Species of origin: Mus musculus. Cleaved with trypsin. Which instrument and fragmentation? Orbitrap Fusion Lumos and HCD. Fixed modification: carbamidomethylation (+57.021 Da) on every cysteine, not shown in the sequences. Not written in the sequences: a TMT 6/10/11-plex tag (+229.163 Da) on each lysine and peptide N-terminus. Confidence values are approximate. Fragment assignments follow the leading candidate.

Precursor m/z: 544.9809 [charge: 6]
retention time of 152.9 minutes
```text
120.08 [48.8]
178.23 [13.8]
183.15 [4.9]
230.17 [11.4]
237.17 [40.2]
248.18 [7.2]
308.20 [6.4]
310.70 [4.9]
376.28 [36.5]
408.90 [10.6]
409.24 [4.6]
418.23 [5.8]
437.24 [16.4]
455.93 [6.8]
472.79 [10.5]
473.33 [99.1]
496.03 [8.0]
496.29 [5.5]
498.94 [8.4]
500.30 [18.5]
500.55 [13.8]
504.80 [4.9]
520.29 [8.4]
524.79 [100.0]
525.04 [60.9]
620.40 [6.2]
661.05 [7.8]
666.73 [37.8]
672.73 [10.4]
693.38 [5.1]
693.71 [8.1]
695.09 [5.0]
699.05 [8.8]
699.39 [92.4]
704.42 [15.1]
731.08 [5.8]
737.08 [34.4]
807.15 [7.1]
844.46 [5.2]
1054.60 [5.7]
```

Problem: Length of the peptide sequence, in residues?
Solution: Its length is 21 residues.

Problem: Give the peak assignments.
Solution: 376.28 y1 | 473.33 y2 | 237.17 y2^2 | 620.40 y3 | 310.70 y3^2 | 418.23 b8^3 | 455.93 b9^3 | 498.94 b10^3 | 661.05 b12^3 | 699.39 b13^3 | 737.08 b14^3 | 472.79 b6-98^2 | 308.20 internal-IPP | 437.24 internal-PPLE | 120.08 F immonium | 230.17 tag ion

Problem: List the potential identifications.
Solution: VHRPRS[Phospho]PILEEKDIPPLEFPK [confident]

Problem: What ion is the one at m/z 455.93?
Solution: Ion b9^3 is the peak at m/z 455.93: the first 9 residues (VHRPRSPIL), charge 3+.

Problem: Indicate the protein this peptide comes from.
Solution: Bromodomain PHD finger transcription factor (Bptf, A2A654), residues 223 to 243.

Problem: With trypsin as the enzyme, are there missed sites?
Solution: 2 altogether: after R5 and K12.

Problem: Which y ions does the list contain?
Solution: y1, y2 and y3.